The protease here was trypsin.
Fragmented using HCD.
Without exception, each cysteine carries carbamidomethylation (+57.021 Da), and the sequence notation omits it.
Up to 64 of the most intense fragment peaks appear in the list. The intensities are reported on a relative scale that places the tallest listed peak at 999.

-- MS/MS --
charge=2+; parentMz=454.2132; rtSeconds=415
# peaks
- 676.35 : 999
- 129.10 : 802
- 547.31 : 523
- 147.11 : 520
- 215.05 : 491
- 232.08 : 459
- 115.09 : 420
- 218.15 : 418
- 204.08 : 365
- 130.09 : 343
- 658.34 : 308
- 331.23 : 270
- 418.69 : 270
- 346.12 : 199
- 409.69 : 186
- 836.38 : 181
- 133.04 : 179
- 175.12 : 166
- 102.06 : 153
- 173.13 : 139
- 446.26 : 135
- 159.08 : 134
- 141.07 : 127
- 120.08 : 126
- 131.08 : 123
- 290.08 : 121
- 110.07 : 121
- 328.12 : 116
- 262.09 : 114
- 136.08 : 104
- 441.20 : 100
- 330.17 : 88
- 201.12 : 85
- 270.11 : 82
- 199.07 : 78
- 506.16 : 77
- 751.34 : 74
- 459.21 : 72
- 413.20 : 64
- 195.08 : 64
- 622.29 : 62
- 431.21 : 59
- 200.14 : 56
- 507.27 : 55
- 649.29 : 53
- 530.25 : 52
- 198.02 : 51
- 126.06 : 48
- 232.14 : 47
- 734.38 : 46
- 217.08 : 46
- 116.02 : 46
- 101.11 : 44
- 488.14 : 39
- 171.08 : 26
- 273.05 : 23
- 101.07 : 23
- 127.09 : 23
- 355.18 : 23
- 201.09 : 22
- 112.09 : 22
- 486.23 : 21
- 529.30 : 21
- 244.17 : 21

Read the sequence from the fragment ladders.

Precursor at m/z 454.2132 and 2+, hence neutral mass 906.412 Da.

Here is the y series, read from the C-terminus and starting from water plus a proton (19.018):
y1 147.11: +128.09 = K
y2 218.15: +71.04 = A
y3 331.23: +113.08 = L/I
y4 446.26: +115.03 = D
y5 547.31: +101.05 = T
y6 676.35: +129.04 = E
y7 836.38: +160.03 = C(+57.02)
Spacing between the final y ion and MH+: 71.04 = A

The matching sequence is ACETDLAK, which has a calculated mass of 906.412 Da. The masses do not tell L from I, so that choice is not read from the ladders.

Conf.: confident
Fragment assignments:
imm K: 101.11
imm E: 102.06
y1-H2O: 129.10
y1-NH3: 130.09
imm C(cam): 133.04
y1: 147.11
int. TD-H2O: 199.07
y2-H2O: 200.14
y2-NH3: 201.12
a2: 204.08
int. TD: 217.08
y2: 218.15
b2: 232.08
int. CE-CO: 262.09
int. CE: 290.08
int. ETD-H2O: 328.12
y6-NH3++: 330.17
y3: 331.23
int. ETD: 346.12
y7-H2O++: 409.69
y7++: 418.69
y4: 446.26
int. ETDL: 459.21
int. CETD: 506.16
y5-H2O: 529.30
y5: 547.31
y6-H2O: 658.34
y6: 676.35
y7: 836.38